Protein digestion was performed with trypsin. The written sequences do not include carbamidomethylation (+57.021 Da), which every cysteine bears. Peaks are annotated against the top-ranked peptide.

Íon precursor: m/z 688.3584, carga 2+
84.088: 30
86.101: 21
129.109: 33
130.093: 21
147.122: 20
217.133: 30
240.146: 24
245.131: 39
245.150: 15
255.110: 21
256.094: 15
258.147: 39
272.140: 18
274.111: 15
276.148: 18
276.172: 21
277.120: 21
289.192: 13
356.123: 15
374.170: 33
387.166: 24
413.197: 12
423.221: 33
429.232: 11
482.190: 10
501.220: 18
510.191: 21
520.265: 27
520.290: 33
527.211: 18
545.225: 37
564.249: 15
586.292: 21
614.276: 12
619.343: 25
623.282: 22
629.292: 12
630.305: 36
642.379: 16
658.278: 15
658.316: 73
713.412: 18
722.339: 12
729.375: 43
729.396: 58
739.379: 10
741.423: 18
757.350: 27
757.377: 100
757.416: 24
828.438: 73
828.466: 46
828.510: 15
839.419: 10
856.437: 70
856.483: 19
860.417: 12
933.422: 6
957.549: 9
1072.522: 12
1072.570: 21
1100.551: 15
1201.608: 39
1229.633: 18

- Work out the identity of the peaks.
  276.148 [y2 +EK] | 423.221 [y3 +F] | 520.265 [y4 +P] | 619.343 [y5 +V] | 272.140 [b2 +DR] | 387.166 [b3 +D] | 545.225 [b5 +GT] | 658.316 [b6 +L] | 757.377 [b7 +V] | 856.437 [b8 +V] | 1100.551 [b10 +PF] | 1229.633 [b11 +E] | 258.147 [y2-H2O] | 255.110 [b2-NH3] | 527.211 [b5-H2O] | 739.379 [b7-H2O] | 839.419 [b8-NH3] | 729.375 [a7] | 1072.570 [a10] | 1201.608 [a11] | 374.170 [PFE internal] | 129.109 [Imm-R]

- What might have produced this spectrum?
  DRDGTLVVPFEK (confidence 99%)